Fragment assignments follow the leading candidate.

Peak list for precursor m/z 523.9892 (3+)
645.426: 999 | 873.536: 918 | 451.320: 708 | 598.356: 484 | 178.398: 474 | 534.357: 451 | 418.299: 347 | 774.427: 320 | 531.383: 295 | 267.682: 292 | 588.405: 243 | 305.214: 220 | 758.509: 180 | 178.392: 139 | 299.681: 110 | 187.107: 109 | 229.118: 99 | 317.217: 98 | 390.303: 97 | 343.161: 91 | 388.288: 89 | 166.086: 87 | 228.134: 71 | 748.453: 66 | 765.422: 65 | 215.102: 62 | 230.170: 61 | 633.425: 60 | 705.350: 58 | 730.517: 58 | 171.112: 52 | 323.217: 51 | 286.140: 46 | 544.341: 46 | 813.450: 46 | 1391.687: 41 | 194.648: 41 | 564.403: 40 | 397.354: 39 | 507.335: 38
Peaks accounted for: 451.320: y1 +K(+304.21), 598.356: y2 +M(+15.99), 299.681: y2²⁺, 418.299: b1 +(+304.21)-L, 531.383: b2 +L, 588.405: b3 +G, 645.426: b4 +G, 758.509: b5 +L, 873.536: b6 +D, 534.357: y2-CH4SO, 267.682: y2-CH4SO²⁺, 633.425: y3-CH4SO, 748.453: y4-CH4SO, 390.303: a1, 730.517: a5, 171.112: internal LG, 187.107: internal DV-CO, 215.102: internal DV, 228.134: internal LGG, 229.118: internal LD, 286.140: internal GLD, 343.161: internal GGLD, 305.214: cleaved tag
Hits:
#1 (+304.21)-LLGGLDVM(+15.99)K(+304.21) 0.99
Formula: C58[13C]14H126N12[15N]4O19S | Theoretical neutral mass: 1568.9457 Da | Explained intensity: 78% | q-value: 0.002 | Taxon: Saccharomyces cerevisiae

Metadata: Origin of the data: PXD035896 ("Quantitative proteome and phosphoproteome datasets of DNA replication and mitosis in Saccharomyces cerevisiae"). Sample organism: Saccharomyces cerevisiae. The sample: strain: W303; material: cells; genotype: wild type; medium: YEPD (yeast extract, peptone, glucose); method: TMT isobaric labelling. Proteolysis: trypsin. Fragmentation mode: HCD.